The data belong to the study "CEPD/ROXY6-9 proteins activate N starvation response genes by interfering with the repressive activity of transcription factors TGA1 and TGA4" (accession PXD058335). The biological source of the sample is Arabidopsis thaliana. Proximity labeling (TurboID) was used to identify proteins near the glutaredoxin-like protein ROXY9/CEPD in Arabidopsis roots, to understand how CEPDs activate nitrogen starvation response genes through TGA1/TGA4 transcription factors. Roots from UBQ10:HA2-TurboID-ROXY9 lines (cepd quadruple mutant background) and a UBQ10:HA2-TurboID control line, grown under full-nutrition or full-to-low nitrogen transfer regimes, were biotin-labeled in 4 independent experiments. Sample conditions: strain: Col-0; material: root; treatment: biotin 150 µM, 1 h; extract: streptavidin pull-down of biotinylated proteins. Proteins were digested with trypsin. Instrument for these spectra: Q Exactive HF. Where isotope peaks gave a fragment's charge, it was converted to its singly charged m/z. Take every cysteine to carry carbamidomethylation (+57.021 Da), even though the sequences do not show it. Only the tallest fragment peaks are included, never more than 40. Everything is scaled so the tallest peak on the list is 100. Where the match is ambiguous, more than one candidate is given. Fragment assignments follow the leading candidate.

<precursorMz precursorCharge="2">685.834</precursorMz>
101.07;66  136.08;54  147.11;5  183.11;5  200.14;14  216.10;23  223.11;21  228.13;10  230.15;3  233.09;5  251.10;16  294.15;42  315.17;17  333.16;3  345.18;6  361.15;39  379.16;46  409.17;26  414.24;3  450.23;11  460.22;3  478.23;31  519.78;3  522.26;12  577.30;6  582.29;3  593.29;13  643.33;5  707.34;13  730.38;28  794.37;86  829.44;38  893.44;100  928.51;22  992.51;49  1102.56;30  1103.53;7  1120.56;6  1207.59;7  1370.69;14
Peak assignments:
y1 147.11
y2 294.15
y3 409.17
y4 522.26
y5 593.29
y6 707.34
y7 794.37
y8 893.44
y9 992.51
y10 1120.56
y11 1207.59
b2 251.10
b3 379.16
b4 478.23
b5 577.30
y2-CH4SO 230.15
y3-CH4SO 345.18
y7-CH4SO 730.38
y8-CH4SO 829.44
y9-CH4SO 928.51
y10-H2O 1102.56
y10-NH3 1103.53
b2-H2O 233.09
b3-H2O 361.15
b4-H2O 460.22
a2 223.11
a4 450.23
QV-CO internal 200.14
SQ internal 216.10
QV internal 228.13
SQV internal 315.17
SQVV internal 414.24
immonium Q 101.07
immonium Y 136.08
Putative IDs:
#1 YSQVVSNALDM(ox)K 0.99
PTMs: oxidation on M11; Formula: C58H95N15O21S; Theoretical neutral mass: 1369.6548 Da; Intensity explained: 96%; Cleavages seen: 11 of 11; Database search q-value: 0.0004; Measured neutral mass: 1369.653 Da; Order not shown by the fragments: none